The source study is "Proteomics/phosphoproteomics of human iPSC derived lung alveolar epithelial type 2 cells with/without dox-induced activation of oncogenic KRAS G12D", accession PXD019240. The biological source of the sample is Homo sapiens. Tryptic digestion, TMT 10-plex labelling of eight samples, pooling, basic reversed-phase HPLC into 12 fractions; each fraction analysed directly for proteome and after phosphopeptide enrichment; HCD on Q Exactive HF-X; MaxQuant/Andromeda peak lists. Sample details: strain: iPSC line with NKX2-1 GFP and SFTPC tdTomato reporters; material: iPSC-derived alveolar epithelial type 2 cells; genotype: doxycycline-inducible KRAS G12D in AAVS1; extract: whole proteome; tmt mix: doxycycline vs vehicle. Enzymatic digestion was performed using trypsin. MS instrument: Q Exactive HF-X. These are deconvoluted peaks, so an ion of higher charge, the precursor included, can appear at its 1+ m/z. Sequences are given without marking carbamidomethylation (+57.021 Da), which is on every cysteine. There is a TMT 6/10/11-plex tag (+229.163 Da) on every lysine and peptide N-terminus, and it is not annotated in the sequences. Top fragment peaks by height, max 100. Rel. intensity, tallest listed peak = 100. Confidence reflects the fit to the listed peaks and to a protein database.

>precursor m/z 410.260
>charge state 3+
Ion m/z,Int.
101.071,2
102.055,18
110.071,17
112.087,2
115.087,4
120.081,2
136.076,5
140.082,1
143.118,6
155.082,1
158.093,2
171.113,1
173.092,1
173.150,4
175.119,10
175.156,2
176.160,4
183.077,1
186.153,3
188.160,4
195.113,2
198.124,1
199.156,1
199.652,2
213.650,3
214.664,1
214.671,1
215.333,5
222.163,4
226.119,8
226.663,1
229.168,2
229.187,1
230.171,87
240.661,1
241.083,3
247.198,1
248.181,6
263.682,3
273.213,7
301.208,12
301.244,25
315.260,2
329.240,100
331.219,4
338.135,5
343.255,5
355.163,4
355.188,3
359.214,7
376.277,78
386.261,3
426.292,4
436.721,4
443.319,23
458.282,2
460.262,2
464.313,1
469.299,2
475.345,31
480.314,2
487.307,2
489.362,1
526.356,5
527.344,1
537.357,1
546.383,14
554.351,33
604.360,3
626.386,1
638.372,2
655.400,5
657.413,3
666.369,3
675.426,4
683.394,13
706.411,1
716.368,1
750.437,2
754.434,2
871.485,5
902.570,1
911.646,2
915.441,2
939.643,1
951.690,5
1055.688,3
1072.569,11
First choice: VPQEAVK [99%]
Modifications: only the fixed ones; Monoisotopic mass: 1227.7593 Da; Matched intensity: 66%; Residues the ladder does not order: none
Fragment assignments: 376.277 [y1], 475.345 [y2], 546.383 [y3], 675.426 [y4], 329.240 [b1], 426.292 [b2], 554.351 [b3], 683.394 [b4], 754.434 [b5], 657.413 [y4-H2O], 666.369 [b4-NH3], 301.244 [a1], 526.356 [a3], 655.400 [a4], 143.118 [internal-AV-CO], 171.113 [internal-AV], 198.124 [internal-PQ-CO], 226.119 [internal-PQ], 355.163 [internal-PQE], 101.071 [imm. Q], 102.055 [imm. E], 230.171 [tag ion]